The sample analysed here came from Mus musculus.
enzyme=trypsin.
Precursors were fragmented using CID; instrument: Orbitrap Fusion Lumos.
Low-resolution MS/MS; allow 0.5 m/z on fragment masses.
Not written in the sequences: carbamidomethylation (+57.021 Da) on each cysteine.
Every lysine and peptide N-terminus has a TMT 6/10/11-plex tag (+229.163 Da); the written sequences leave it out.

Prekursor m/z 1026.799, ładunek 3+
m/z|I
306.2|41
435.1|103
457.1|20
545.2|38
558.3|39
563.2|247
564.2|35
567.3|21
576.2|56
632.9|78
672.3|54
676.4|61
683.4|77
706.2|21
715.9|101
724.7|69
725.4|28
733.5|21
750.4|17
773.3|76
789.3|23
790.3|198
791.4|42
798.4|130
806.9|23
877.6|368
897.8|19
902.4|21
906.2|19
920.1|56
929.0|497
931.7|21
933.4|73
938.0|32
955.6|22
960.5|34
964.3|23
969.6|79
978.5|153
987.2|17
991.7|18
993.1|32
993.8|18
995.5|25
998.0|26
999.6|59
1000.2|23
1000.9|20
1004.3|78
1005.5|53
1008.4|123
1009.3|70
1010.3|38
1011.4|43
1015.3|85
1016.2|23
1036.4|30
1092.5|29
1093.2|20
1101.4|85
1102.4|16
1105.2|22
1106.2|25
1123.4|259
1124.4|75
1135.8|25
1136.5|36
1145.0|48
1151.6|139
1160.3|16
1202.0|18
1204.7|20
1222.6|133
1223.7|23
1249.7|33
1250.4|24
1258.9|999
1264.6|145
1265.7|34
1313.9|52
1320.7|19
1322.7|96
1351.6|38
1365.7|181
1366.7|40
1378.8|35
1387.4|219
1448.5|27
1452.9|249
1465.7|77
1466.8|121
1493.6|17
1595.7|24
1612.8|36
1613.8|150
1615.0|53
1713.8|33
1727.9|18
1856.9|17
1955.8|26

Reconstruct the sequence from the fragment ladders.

The neutral mass of the precursor (m/z 1026.799, 3+) is 3077.375 Da.

Reading from the C-terminal end, the y series starts at water plus a proton (19.018):
y2 306.2: +287.2 = possibly M + R, or T + W
y3 435.1: +128.9 = E
y4 563.2: +128.1 = Q
y6 790.3: +227.1 = possibly A + R, or L/I + N, or Q + V
y7 877.6: +87.3 = S
y8 1008.4: +130.8 = M
y9 1123.4: +115.0 = D
y10 1222.6: +99.2 = V
y11 1351.6: +129.0 = E
y12 1465.7: +114.1 = N
y13 1612.8: +147.1 = F
y14 1713.8: +101.0 = T
From the final y ion to the whole peptide (MH+): 1364.6 = a gap (residues unknown)

b series, read from the N-terminus, beginning at a proton (1.007):
b? 558.3: +557.3 = a gap (residues unknown)
b? 672.3: +114.0 = N
b? 933.4: +261.1 = possibly C(+57.02) + T, or F + N, or M(+15.99) + N
b? 1004.3: +70.9 = A
b? 1151.6: +147.3 = a mass that would fit F, or M(+15.99)
b? 1264.6: +113.0 = L/I
b? 1365.7: +101.1 = T
b? 1466.8: +101.1 = T
b? 1613.8: +147.0 = F
b? 1727.9: +114.1 = N
b? 1856.9: +129.0 = E
b? 1955.8: +98.9 = V

Result: [gap 557.3]N[gap 261.1]A[gap 147.3]LTTFNEVDMS[gap 227.1]QE[gap 287.2], incomplete where a mass is shown. I and L are not distinguished.

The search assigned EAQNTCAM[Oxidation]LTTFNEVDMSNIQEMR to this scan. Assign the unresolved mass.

557.3: [TMT6plex]-EAQ, 557.301 by calculation
261.1: TC[Carbamidomethyl], 261.078 by calculation
147.3: M[Oxidation], 147.035 by calculation
227.1: NI, 227.127 by calculation
287.2: MR, 287.142 by calculation
Peptide mass: 3077.377 Da (calculated).

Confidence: firm
Fragment ions:
* 1258.9 = b(20)²⁺
* 929.0 = b(14)²⁺
* 877.6 = y(7)
* 1123.4 = y(9)
* 1452.9 = b(23)²⁺
* 563.2 = y(4)
* 1387.4 = b(22)²⁺
* 790.3 = y(6)
* 1365.7 = b(10)
* 978.5 = b(15)²⁺
* 1613.8 = b(12)
* 1264.6 = b(9)
* 1151.6 = b(8)
* 1222.6 = y(10)
* 1008.4 = y(8)
* 1466.8 = b(11)
* 435.1 = y(3)
* 1322.7 = b(21)²⁺
* 1101.4 = b(17)²⁺
* 969.6 = b(15)-H2O²⁺
* 1004.3 = b(7)
* 1465.7 = y(12)
* 1124.4 = y(9) 13C
* 933.4 = b(6)
* 1009.3 = y(8) 13C
* 920.1 = b(14)-H2O²⁺
* 672.3 = b(4)
* 1615.0 = b(12) 13C
* 791.4 = y(6) 13C
* 306.2 = y(2)
* 1366.7 = b(10) 13C
* 558.3 = b(3)
* 545.2 = y(4)-H2O
* 1351.6 = y(11)
* 1612.8 = y(13)
* 564.2 = y(4) 13C
* 1265.7 = b(9) 13C
* 1713.8 = y(14)
* 1249.7 = b(20)-H2O²⁺
* 1092.5 = b(17)-H2O²⁺
* 1955.8 = b(15)
* 806.9 = y(13)²⁺
* 1223.7 = y(10) 13C
* 733.5 = y(12)²⁺
* 1727.9 = b(13)
* 1856.9 = b(14)